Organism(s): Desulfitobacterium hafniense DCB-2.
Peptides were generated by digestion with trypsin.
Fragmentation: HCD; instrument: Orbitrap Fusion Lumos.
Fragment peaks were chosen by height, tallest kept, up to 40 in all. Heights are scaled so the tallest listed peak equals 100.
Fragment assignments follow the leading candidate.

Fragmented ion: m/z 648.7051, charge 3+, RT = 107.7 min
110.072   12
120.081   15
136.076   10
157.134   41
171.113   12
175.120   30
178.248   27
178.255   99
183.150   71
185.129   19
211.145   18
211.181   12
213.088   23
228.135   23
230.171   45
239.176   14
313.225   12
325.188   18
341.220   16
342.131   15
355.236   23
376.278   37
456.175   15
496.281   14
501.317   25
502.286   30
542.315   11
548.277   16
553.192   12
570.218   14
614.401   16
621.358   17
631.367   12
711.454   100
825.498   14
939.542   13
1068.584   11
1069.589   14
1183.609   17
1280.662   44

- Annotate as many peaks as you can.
  a2 = 157.134; y1 = 175.120; b2 = 185.129; int(NPI) = 325.188; int(INI) = 341.220; int(PDE) = 342.131; b4 = 355.236; int(PDEN) = 456.175; y4 = 501.317; int(PDENN) = 570.218; y5 = 614.401; y6 = 711.454; y7 = 825.498; y8 = 939.542; y9 = 1068.584; y9 13C = 1069.589; y10 = 1183.609; y11 = 1280.662

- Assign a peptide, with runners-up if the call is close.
  1) ALIGVPIPDENNPINIVR (99%)

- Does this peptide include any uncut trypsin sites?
  None were missed.

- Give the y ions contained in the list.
  y1, y4, y5, y6, y7, y8, y9, y10 and y11.

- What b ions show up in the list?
  b2 and b4.